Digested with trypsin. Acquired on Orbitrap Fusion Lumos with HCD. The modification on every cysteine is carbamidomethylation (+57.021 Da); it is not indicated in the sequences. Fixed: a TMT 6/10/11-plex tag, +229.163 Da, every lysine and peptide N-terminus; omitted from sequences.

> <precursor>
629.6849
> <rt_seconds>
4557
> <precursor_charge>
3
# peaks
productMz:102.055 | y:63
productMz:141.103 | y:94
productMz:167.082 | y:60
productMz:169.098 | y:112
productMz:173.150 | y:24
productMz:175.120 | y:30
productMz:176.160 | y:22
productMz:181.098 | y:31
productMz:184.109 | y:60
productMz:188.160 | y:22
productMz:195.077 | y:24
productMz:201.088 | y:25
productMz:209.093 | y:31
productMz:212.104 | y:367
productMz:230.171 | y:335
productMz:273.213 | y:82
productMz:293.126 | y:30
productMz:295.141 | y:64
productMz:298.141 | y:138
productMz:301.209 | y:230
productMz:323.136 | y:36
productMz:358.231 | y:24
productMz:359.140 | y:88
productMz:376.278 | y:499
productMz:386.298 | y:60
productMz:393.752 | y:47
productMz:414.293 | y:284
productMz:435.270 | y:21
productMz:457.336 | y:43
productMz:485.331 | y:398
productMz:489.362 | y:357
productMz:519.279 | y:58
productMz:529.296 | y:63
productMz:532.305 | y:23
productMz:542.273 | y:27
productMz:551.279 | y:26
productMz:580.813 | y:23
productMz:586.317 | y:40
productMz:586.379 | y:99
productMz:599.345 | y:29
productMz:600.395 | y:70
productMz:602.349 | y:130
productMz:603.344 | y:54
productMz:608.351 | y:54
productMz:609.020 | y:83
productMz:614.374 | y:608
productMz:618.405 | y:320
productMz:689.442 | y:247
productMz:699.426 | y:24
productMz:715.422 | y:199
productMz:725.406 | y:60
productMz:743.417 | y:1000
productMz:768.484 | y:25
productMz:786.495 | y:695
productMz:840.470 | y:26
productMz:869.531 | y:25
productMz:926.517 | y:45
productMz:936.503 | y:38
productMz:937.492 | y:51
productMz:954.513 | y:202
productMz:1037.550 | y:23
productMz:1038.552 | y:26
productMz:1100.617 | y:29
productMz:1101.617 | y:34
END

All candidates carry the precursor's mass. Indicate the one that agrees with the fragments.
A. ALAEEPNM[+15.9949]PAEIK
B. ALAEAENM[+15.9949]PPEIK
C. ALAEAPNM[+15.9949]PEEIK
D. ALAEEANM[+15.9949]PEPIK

(A)

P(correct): 99%
Peak assignments: 376.278 = y1, 489.362 = y2, 618.405 = y3, 689.442 = y4, 786.495 = y5, 393.752 = y5^2, 301.209 = b1, 414.293 = b2, 485.331 = b3, 614.374 = b4, 743.417 = b5, 840.470 = b6, 954.513 = b7, 600.395 = y3-H2O, 768.484 = y5-H2O, 869.531 = y6-CH4SO, 725.406 = b5-H2O, 936.503 = b7-H2O, 937.492 = b7-NH3, 1037.550 = b8-CH4SO, 273.213 = a1, 386.298 = a2, 457.336 = a3, 586.379 = a4, 715.422 = a5, 926.517 = a7, 608.351 = prec-CH4SO^3, 141.103 = int PA-CO, 169.098 = int PA, 184.109 = int PN-CO, 201.088 = int AE, 212.104 = int PN, 298.141 = int PAE, 359.140 = int PNM[+15.9949], 102.055 = immonium E, 230.171 = intact tag, 1038.552 = b8-CH4SO isotope